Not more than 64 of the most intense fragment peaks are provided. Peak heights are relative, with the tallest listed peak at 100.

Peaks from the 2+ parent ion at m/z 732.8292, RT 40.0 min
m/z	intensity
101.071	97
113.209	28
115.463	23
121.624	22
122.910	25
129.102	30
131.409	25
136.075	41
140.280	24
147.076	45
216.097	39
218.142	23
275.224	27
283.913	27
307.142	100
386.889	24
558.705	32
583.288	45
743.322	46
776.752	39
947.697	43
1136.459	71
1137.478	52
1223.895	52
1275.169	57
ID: ISQETYC[+57.0215]YLC[+57.0215]K 90%
Modified residues: carbamidomethylation on C7 and carbamidomethylation on C10 | Molecular formula: C63H97N15O21S2 | Theoretical neutral mass: 1463.6425 Da | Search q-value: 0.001 | Neutral mass: 1463.644 Da
Fragment annotation: 101.071 is imm Q; 129.102 is y1-H2O+; 136.075 is imm Y; 307.142 is y2+; 583.288 is y4+; 743.322 is y5+; 1136.459 is y8+

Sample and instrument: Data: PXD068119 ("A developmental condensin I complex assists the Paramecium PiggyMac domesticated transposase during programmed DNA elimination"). Source organism: Paramecium tetraurelia. Digestion was done with trypsin. The mass spectrometer used for acquisition was timsTOF Pro 2.